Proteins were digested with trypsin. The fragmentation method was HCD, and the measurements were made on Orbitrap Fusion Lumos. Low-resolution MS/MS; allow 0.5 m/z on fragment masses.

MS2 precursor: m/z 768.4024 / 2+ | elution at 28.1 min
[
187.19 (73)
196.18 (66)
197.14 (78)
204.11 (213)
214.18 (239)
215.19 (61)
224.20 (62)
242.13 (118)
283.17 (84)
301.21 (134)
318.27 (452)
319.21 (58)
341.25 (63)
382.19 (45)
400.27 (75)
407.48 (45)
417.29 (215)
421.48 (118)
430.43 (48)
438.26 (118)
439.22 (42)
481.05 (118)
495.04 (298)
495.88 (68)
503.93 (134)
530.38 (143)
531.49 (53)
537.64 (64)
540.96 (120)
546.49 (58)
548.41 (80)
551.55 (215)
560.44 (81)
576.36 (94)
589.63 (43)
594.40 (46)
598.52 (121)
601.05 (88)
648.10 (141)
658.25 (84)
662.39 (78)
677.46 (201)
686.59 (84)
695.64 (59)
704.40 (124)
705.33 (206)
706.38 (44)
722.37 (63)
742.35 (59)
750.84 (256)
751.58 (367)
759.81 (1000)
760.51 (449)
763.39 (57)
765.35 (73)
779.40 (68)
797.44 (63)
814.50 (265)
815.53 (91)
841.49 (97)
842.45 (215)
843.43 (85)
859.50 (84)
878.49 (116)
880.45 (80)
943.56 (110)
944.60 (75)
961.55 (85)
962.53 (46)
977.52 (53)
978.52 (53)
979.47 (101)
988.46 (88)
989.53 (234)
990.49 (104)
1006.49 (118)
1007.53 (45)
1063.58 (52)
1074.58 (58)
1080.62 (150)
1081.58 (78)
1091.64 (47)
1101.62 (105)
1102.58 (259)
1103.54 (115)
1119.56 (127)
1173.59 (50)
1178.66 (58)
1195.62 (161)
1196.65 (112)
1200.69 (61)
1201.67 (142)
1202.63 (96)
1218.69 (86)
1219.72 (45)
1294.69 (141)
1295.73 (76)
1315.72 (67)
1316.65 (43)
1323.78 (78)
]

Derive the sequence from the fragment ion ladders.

Neutral precursor mass: 1534.790 Da, from m/z 768.4024 at charge 2+.

The y-ion series, read from the C-terminus, with a start of 19.018 (water plus a proton):
y2 204.11: +185.09 = tentatively A + N, or G + K/Q, order unknown
y3 318.27: +114.16 = N
y4 417.29: +99.02 = V
y5 530.38: +113.09 = L/I
y6 677.46: +147.08 = F
y7 814.50: +137.04 = H
y8 943.56: +129.06 = E
y9 1080.62: +137.06 = H
y10 1195.62: +115.00 = D
y11 1294.69: +99.07 = V
The gap from the last y ion to the whole peptide (MH+) is 241.11, which corresponds to tentatively K/Q + L/I, order unknown

b ions in order from the N-terminus, measured from a proton (1.007):
b2 242.13: +241.12 = tentatively K/Q + L/I, order unknown
b3 341.25: +99.12 = V
b(n) 722.37: +381.12 = a gap, not read here
b(n) 859.50: +137.13 = H
b(n) 1006.49: +146.99 = F
b(n) 1119.56: +113.07 = L/I
b(n) 1218.69: +99.13 = V
Mass difference, last b ion to MH+ minus H2O: 299.10 = tentatively L/I + W, order unknown

Reading, N- to C-terminus: [241.12 Da]VDHEHFLVN[185.09 Da] (unresolved stretches are given as masses). L stands for leucine or isoleucine, which have the same mass.

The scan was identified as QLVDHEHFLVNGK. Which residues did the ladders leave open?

241.12 = QL (calculated 241.143)
185.09 = GK (calculated 185.116)
The whole peptide comes to 1534.789 Da, against 1534.790 measured.

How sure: almost certain
What each peak is:
204.11,y2
318.27,y3
417.29,y4
530.38,y5
677.46,y6
814.50,y7
943.56,y8
1080.62,y9
540.96,y9(2+)
1195.62,y10
598.52,y10(2+)
1294.69,y11
648.10,y11(2+)
242.13,b2
341.25,b3
722.37,b6
859.50,b7
1006.49,b8
503.93,b8(2+)
1119.56,b9
560.44,b9(2+)
1218.69,b10
187.19,y2-NH3
301.21,y3-NH3
400.27,y4-NH3
797.44,y7-NH3
1063.58,y9-NH3
1178.66,y10-NH3
224.20,b2-H2O
438.26,b4-H2O
576.36,b5-NH3
705.33,b6-NH3
841.49,b7-H2O
842.45,b7-NH3
988.46,b8-H2O
989.53,b8-NH3
1101.62,b9-H2O
1102.58,b9-NH3
1200.69,b10-H2O
1201.67,b10-NH3
1315.72,b11-NH3
214.18,a2
978.52,a8
1091.64,a9
704.40,b6-H2O or y12(2+)
759.81,prec-H2O(2+)
531.49,y5 iso1
706.38,b6-NH3 iso1
815.53,y7 iso1
843.43,b7-NH3 iso1
944.60,y8 iso1
990.49,b8-NH3 iso1
1007.53,b8 iso1
1081.58,y9 iso1
1103.54,b9-NH3 iso1
1196.65,y10 iso1
1202.63,b10-NH3 iso1
1219.72,b10 iso1
1295.73,y11 iso1
1316.65,b11-NH3 iso1